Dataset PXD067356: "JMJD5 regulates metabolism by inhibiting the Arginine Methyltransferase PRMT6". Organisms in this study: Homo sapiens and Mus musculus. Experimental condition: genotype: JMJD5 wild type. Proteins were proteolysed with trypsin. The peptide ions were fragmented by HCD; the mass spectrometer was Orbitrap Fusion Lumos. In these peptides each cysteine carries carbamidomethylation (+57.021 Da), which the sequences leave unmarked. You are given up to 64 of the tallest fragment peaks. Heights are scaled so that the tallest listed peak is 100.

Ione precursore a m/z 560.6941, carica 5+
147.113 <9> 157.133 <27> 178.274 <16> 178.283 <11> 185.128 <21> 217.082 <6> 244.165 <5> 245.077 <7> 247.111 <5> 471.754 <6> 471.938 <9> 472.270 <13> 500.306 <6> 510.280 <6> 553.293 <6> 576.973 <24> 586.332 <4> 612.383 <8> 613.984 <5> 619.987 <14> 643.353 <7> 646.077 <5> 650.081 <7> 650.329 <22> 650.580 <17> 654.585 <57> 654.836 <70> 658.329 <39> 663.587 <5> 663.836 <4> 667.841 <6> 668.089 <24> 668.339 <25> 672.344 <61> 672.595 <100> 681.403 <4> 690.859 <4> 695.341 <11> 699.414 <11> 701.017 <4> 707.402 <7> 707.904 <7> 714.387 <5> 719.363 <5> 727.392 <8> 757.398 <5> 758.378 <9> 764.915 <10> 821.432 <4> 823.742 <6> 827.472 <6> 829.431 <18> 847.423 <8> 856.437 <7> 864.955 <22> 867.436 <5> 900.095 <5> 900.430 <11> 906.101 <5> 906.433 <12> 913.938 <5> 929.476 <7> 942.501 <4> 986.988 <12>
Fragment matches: 147.113 = y1+ +K | 500.306 = y8++ | 707.402 = y11++ +WLD | 471.938 = y11+++ | 764.915 = y12++ +D | 510.280 = y12+++ | 829.431 = y13++ +E | 553.293 = y13+++ | 864.955 = y14++ +A | 576.973 = y14+++ | 929.476 = y15++ +E | 619.987 = y15+++ | 986.988 = y16++ +D | 658.329 = y16+++ | 701.017 = y17+++ +Q | 185.128 = b2+ +LA | 612.383 = b6+ | 699.414 = b7+ +S | 827.472 = b8+ +Q | 942.501 = b9+ +D | 471.754 = b9++ | 856.437 = y14-NH3++ | 681.403 = b7-H2O+ | 157.133 = a2+ | 472.270 = y11+++ isotope | 707.904 = y11++ isotope
Interpretation: LALRASSQDEAEDWLDRVREALQK, 90%
Mods: none; Chemical formula: C119H195N37O41; Theoretical neutral mass: 2798.4311 Da; Matched intensity: 35%; Bonds covered: 11 of 23; Precursor neutral mass: 2798.434 Da; Residues the ladder does not order: L1-A2, L3-S6, W14-D16, R17-Q23